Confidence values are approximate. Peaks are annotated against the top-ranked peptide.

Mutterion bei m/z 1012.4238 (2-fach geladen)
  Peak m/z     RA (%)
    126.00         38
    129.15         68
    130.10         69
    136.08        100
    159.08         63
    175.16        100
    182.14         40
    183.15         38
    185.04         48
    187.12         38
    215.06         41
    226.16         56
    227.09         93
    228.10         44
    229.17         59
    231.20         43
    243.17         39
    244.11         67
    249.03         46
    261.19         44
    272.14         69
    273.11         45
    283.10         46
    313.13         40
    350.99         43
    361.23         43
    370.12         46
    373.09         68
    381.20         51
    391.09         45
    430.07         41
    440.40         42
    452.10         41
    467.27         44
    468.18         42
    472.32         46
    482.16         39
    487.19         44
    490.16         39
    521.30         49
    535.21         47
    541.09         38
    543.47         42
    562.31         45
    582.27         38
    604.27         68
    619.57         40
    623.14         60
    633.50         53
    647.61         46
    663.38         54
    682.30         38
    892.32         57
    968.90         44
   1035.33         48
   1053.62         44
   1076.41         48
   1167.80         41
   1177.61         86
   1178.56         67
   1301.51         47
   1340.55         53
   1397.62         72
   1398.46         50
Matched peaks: nothing assigned
Suggested sequence: none found

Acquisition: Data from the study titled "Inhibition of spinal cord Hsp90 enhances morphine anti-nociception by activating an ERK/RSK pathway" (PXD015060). In terms of species, the sample is from Mus musculus. Spinal cord lysates (100 µg) separated by 10% SDS-PAGE, Coomassie stained, each lane cut into six slices, in-gel trypsin digestion, C18 desalting; LC-MS/MS on Orbitrap Fusion Lumos. Mass spectrometer: Orbitrap Fusion Lumos. Fragment masses are of low resolution, good to about 0.5 m/z.